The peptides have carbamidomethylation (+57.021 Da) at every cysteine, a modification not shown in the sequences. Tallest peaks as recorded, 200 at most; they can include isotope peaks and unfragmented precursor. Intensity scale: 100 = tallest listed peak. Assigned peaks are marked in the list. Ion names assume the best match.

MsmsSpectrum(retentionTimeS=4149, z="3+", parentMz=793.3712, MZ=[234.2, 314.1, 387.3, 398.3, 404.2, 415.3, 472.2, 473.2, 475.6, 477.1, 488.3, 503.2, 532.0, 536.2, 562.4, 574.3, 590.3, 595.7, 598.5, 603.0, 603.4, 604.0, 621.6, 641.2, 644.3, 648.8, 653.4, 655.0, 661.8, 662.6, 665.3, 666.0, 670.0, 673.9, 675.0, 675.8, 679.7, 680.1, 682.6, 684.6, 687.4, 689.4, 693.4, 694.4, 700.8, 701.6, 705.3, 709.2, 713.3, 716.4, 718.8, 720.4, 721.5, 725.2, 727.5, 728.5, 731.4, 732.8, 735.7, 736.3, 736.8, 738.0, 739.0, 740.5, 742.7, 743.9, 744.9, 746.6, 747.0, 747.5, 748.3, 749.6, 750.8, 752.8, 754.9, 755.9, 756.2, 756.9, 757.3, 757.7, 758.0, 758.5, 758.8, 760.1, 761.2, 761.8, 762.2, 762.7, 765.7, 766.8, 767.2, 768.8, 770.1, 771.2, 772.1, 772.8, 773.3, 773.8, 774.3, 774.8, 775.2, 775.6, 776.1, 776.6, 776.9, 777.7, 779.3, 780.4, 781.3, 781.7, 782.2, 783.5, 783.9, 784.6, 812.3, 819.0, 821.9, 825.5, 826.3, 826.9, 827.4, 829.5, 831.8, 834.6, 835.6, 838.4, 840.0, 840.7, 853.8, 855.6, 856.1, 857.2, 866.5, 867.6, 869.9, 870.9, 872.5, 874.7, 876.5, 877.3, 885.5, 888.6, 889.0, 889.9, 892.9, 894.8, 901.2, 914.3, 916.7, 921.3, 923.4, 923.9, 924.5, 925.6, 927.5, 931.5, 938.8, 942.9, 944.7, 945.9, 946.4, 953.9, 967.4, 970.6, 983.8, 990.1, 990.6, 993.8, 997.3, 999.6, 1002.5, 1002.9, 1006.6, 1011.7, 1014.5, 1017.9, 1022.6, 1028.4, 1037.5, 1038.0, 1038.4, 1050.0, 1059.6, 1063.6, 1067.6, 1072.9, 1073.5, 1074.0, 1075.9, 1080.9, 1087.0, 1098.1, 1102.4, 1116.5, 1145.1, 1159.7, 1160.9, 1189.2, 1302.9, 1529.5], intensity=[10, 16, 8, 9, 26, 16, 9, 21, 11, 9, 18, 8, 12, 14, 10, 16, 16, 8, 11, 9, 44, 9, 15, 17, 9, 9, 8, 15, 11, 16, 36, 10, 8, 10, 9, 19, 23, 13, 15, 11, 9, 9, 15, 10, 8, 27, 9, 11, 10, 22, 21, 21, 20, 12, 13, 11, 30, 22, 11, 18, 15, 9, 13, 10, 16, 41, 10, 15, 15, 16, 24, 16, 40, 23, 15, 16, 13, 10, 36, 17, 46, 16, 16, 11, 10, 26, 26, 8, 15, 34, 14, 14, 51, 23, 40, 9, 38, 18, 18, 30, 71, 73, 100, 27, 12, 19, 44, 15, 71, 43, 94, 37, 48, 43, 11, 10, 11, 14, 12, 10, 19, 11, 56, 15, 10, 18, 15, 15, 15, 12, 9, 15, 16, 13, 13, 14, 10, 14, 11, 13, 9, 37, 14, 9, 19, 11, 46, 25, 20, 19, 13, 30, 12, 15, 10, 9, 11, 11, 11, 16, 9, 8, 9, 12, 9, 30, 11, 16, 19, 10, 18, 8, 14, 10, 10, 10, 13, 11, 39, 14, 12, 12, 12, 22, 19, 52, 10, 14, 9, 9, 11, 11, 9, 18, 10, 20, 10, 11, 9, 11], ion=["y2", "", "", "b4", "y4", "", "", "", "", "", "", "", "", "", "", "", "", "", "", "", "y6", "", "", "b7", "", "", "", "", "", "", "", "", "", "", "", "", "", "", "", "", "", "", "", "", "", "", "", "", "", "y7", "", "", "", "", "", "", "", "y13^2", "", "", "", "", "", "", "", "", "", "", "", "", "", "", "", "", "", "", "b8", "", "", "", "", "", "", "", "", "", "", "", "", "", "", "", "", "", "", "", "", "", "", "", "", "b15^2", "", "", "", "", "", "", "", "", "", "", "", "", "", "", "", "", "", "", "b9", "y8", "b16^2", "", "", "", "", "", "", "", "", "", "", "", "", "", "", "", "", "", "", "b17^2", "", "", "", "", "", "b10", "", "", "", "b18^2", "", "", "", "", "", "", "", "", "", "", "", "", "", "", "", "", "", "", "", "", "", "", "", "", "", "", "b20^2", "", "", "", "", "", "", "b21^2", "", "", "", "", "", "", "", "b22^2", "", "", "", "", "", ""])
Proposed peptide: VLGQGDADASDCMNDILAQVASK [fairly high, 90%]
Share of listed intensity explained: 14% | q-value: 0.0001 | Order taken from the database: V1-Q4, G5-A7, D11-D15

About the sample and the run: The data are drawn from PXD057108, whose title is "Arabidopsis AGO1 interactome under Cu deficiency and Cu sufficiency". Sample origin: Arabidopsis thaliana. Seedlings grown 12 days on Cu-sufficient or Cu-deficient plates; TST-AGO1 complexes purified on Strep-Tactin XT; short SDS-PAGE, in-gel trypsin digestion, C18 desalting; nanoLC C18 60 min gradient, Orbitrap Fusion positive DDA Top50 with CID ion-trap MS/MS. The proteins had been digested by trypsin. Data were collected with CID fragmentation on Orbitrap Fusion. Expect fragment mass errors of up to 0.5 m/z.